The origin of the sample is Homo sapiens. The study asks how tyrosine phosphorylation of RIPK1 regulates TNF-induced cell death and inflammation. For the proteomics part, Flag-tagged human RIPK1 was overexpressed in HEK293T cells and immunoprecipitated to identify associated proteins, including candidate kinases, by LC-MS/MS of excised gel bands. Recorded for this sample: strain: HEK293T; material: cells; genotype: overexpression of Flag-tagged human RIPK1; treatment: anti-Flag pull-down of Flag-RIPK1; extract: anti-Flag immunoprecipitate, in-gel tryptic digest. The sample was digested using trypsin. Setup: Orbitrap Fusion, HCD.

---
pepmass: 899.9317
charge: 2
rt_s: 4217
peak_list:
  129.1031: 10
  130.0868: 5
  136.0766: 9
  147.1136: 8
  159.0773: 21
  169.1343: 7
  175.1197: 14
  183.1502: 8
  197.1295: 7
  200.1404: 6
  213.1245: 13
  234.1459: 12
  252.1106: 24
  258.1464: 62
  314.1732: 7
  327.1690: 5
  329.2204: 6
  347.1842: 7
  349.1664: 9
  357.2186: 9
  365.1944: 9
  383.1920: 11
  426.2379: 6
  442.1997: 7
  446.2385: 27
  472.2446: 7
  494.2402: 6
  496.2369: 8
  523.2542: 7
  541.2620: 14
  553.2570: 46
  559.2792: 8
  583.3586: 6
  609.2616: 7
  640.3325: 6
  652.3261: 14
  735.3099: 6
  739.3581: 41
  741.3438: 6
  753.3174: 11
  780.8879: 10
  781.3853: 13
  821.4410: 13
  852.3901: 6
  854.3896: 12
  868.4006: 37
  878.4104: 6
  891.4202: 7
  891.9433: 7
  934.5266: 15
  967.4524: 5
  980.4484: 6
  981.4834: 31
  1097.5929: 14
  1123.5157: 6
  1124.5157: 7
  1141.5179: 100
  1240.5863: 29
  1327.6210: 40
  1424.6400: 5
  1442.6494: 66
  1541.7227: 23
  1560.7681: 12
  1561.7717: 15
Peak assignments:
175.1197 → y(1)
349.1664 → y(2)
496.2369 → y(3)
553.2570 → y(4)
652.3261 → y(5)
739.3581 → y(6)
868.4006 → y(7)
981.4834 → y(8)
1141.5179 → y(9)
1240.5863 → y(10)
1327.6210 → y(11)
1442.6494 → y(12)
1541.7227 → y(13)
159.0773 → b(2)
258.1464 → b(3)
357.2186 → b(4)
472.2446 → b(5)
559.2792 → b(6)
1123.5157 → y(9)-H2O
1424.6400 → y(12)-H2O
541.2620 → b(6)-H2O
640.3325 → b(7)-H2O
329.2204 → a(4)
891.4202 → prec-NH3++
314.1732 → internal VVD
1124.5157 → y(9)-H2O iso1
Assignment: SAVVDSVC(+57.02)LESVGFC(+71.04)R [good]
Modifications: carbamidomethylation on C8 and propionamide on C15 | Molecular formula: C75H123N21O26S2 | Bond coverage: 14 of 15 | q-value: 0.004 | Organism: Homo sapiens